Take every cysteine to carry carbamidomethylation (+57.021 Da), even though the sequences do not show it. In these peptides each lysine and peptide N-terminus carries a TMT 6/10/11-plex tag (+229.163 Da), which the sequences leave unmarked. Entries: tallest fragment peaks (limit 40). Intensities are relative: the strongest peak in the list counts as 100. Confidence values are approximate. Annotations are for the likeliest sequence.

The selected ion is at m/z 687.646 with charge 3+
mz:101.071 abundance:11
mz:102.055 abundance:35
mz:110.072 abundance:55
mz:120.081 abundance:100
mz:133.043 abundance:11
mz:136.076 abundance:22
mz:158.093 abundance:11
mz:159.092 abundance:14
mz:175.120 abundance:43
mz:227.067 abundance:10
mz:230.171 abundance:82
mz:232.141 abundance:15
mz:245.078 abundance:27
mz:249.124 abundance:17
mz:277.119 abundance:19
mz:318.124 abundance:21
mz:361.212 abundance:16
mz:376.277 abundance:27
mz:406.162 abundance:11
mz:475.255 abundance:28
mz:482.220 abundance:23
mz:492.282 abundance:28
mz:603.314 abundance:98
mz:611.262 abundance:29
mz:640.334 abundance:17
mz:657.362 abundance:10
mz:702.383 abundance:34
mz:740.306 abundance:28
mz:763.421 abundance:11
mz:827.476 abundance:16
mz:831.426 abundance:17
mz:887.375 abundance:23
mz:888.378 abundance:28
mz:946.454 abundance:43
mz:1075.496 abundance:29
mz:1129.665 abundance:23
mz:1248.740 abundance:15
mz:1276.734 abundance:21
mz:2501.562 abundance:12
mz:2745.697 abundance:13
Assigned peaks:
175.120: y1
482.220: y3
611.262: y4
740.306: y5
887.375: y6
361.212: b1
475.255: b2
603.314: b3
702.383: b4
831.426: b5
946.454: b6
1075.496: b7
158.093: y1-17
318.124: y2-17
227.067: int(ED-18)
245.078: int(ED)
249.124: int(FE-28)
277.119: int(FE)
406.162: int(FEE)
101.071: imm Q
102.055: imm E
120.081: imm F
133.043: imm C(cam)
230.171: intact tag
Top hit: MNQVEDEVFEEFCR (very strong)
Modifications: only the fixed ones
Monoisotopic mass: 2059.9182 Da
Matched intensity: 70%
Source protein: Structural maintenance of chromosomes protein 1A (SMC1A, Q14683)
Species: Homo sapiens
Precursor neutral mass: 2059.916 Da
Residues the ladder does not order: F12-C13

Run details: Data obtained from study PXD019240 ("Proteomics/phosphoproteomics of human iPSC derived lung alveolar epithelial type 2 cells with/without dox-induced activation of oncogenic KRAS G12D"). The sample comes from Homo sapiens. The sample: strain: iPSC line with NKX2-1 GFP and SFTPC tdTomato reporters; material: iPSC-derived alveolar epithelial type 2 cells; genotype: doxycycline-inducible KRAS G12D in AAVS1; extract: whole proteome; tmt mix: doxycycline vs vehicle. The enzyme used for digestion was trypsin. Instrument | Q Exactive HF-X. Note that fragments of known charge are reported as if singly charged.